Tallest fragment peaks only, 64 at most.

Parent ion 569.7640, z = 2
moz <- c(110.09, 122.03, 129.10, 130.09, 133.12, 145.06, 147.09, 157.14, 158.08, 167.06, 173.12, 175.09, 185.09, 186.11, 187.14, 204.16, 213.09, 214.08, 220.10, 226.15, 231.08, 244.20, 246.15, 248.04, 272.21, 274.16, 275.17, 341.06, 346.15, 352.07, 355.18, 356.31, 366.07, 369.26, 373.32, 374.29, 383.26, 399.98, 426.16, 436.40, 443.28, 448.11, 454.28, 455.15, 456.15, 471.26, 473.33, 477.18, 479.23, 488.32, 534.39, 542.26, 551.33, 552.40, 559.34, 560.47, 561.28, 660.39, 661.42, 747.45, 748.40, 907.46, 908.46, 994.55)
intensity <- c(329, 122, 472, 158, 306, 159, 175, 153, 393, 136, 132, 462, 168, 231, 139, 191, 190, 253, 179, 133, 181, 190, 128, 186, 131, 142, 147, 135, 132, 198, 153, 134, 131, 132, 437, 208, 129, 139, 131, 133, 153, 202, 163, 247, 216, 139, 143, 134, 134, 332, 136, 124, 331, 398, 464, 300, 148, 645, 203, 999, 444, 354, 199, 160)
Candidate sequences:
1. GSSC(cam)STADVVR 99%
Modifications: carbamidomethylation on C4; Precursor error: +4.4 ppm; Bond coverage: 9 of 10; From protein: Delta-6 fatty acid desaturase, putative (Tb10.6k15.3610, Q38AQ3); Taxon: Trypanosoma brucei; Measured neutral mass: 1137.513 Da
Matched peaks: b_2 145.06 | y_1-H2O 157.14 | y_1-NH3 158.08 | y_1 175.09 | a_3 204.16 | b_3-H2O 214.08 | y_2 274.16 | y_3-H2O 355.18 | y_3 373.32 | y_8 2+ 454.28 | y_4-NH3 471.26 | b_5 479.23 | y_4 488.32 | y_5 559.34 | y_6 660.39 | y_6 13C 661.42 | y_7 747.45 | y_7 13C 748.40 | y_8 907.46 | y_8 13C 908.46 | y_9 994.55

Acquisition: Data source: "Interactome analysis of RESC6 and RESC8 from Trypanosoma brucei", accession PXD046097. Taxon: Trypanosoma brucei. Experimental condition: strain: procyclic form 29-13; material: mitochondrial extract; extract: streptavidin pulldown of biotinylated proteins; genotype: RESC8-TurboID, RESC14 RNAi. The protein sample was treated with trypsin for digestion. Instrument: Orbitrap Fusion Lumos, HCD. Fragment masses are of low resolution, good to about 0.5 m/z.